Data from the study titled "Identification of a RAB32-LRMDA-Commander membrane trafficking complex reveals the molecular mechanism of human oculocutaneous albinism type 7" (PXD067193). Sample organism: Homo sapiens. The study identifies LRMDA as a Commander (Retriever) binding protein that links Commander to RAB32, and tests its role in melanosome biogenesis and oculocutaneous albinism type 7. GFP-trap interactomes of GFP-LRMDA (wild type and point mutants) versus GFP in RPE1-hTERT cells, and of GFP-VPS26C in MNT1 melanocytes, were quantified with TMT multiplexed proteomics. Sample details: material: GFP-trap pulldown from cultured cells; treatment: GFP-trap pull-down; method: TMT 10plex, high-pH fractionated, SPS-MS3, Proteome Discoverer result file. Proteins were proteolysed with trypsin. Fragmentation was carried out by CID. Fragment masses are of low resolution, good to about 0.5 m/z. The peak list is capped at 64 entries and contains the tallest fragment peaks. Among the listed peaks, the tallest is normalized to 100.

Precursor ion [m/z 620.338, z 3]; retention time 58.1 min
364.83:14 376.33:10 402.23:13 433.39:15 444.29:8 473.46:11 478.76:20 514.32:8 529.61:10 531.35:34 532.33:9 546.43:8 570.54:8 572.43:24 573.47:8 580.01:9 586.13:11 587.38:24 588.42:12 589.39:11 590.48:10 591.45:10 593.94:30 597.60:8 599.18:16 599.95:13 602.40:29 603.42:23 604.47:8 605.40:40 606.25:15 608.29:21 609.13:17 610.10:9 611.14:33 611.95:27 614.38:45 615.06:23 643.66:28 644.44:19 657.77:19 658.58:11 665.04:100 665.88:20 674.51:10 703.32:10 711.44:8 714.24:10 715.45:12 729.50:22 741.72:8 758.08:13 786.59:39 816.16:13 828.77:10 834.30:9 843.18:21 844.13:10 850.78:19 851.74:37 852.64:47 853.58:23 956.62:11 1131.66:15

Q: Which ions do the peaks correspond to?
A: 402.23 is y4, 531.35 is y5, 703.32 is y7, 834.30 is y8, 1131.66 is y11, 444.29 is b2, 572.43 is b3, 364.83 is b4(2+), 665.04 is b10(2+), 729.50 is b11(2+), 758.08 is b12(2+), 786.59 is b13(2+), 843.18 is b14(2+), 711.44 is b4-17, 614.38 is p-18(3+), 532.33 is y5 isotope, 573.47 is b3 isotope

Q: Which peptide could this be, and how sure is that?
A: [TMT6plex]-TIQRPVTMGDEGGLR, probability 99%

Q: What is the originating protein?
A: Helicase-like transcription factor (HLTF, Q14527), residues 617 to 631.

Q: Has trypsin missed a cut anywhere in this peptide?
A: None were missed.

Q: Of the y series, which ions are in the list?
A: y4, y5, y7, y8 and y11.

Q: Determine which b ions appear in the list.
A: b2, b3, b4, b10, b11, b12, b13 and b14.